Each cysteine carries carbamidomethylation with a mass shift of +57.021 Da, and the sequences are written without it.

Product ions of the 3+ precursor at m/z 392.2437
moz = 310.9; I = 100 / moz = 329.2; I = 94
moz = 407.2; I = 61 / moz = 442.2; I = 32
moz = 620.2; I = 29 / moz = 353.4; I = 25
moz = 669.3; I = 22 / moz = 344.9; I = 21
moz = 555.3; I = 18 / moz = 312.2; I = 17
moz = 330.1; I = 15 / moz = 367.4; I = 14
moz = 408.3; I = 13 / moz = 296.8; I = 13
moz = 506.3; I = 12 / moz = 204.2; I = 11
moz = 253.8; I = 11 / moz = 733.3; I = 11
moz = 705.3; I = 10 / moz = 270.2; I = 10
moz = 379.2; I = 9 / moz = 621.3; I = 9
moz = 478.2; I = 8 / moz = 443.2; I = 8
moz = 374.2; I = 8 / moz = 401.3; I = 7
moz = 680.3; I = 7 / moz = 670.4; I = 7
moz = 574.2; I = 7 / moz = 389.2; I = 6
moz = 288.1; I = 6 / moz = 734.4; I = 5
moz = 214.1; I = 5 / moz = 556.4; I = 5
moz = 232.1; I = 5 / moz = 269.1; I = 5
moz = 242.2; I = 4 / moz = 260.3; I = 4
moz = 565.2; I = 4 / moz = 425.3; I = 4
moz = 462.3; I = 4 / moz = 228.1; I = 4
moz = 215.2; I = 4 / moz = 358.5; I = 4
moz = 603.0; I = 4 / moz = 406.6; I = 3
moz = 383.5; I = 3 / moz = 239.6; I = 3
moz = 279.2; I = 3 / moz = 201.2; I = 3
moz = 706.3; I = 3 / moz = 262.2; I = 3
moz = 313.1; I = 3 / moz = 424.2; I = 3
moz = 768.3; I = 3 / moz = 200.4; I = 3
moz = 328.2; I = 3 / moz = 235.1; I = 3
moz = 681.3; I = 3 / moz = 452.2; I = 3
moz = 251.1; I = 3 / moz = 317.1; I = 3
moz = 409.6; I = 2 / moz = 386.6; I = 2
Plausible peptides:
  RLHVNILPGR [0.99]
Formula: C52H91N19O12; Calculated monoisotopic mass: 1173.7095 Da; Mass error: -0.2 ppm; Intensity explained: 70%; Backbone bonds with an ion: 7 of 9; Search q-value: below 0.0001; Protein match: Metallothiol transferase FosB (fosB, O31817); Organism: Bacillus subtilis
Identified fragments: 204.2 b3++, 232.1 y2+, 242.2 a2+, 253.8 b4++, 270.2 b2+, 310.9 b5++, 312.2 y3-NH3+, 329.2 y3+, 367.4 b6++, 379.2 a3+, 407.2 b3+, 408.3 b3+ isotope, 442.2 y4+, 443.2 y4+ isotope, 478.2 a4+, 506.3 b4+, 555.3 y5+, 556.4 y5+ isotope, 620.2 b5+, 621.3 b5+ isotope, 669.3 y6+, 670.4 y6+ isotope, 733.3 b6+, 734.4 b6+ isotope

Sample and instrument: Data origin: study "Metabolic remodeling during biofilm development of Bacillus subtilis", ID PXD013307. The sample analysed here came from Bacillus subtilis subsp. subtilis NCIB 3610 = ATCC 6051 = DSM 10. Sample details: strain: NCIB 3610; material: pellicle biofilm cells; time: 32 h. The digestion used trypsin. Frag. method: HCD. Expect fragment mass errors of up to 0.5 m/z.